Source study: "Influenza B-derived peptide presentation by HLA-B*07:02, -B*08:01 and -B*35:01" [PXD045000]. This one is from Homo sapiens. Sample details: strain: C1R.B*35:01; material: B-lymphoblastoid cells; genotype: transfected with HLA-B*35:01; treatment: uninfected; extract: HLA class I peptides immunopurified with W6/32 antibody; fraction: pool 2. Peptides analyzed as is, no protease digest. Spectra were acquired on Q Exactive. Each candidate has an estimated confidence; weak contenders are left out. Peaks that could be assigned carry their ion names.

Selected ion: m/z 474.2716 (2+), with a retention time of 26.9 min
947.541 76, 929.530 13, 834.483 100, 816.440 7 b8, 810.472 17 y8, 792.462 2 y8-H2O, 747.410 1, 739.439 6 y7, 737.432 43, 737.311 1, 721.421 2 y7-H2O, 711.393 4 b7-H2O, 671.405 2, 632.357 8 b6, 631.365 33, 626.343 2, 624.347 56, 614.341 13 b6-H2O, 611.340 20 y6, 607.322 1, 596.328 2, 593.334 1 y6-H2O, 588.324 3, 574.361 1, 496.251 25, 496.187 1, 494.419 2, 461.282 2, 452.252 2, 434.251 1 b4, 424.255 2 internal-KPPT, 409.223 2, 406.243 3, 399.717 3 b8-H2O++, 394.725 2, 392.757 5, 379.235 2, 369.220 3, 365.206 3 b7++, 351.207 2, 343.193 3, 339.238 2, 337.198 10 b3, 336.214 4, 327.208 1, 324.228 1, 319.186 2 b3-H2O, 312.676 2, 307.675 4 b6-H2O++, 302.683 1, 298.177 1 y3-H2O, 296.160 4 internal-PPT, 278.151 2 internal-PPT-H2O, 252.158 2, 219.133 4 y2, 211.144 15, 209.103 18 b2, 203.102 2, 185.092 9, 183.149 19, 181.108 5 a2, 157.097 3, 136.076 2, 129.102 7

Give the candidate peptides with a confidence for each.
1) HAKPPTPSL (confident)
Probable co-eluting peptide: LPIKSARY/2 at m/z 474.29, with 211.14: b2; 324.23: b3; 496.25: y4; 624.35: y5; 737.43: y6; 834.48: y7